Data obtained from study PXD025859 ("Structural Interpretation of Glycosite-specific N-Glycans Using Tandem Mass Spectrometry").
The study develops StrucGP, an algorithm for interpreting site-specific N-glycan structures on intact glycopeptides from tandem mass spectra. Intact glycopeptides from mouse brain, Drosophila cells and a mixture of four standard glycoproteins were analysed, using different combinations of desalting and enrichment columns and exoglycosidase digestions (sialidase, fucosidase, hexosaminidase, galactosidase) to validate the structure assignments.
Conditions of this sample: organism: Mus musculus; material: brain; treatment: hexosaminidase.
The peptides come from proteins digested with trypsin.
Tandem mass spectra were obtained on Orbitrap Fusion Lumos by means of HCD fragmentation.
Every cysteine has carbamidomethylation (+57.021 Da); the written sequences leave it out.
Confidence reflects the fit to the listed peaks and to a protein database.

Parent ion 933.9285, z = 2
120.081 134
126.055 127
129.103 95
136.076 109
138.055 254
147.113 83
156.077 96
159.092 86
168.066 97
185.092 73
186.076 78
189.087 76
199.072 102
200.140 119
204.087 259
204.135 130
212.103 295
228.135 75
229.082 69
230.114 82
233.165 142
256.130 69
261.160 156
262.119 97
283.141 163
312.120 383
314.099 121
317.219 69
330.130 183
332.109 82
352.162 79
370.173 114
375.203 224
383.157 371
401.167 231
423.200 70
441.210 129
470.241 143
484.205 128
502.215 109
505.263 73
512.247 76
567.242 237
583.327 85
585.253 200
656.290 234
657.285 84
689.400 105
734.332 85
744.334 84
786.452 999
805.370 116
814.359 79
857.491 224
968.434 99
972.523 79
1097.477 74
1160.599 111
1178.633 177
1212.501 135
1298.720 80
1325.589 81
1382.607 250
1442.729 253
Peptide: EDSVLSYETVTQMEVH
ID confidence: uncertain, 40%
Competing matches: n/a
Measured neutral mass: 1865.842 Da
Peak assignments:
136.076 → imm(Y)
156.077 → y(1)
314.099 → b(3)-H2O
332.109 → b(3)
744.334 → y(6)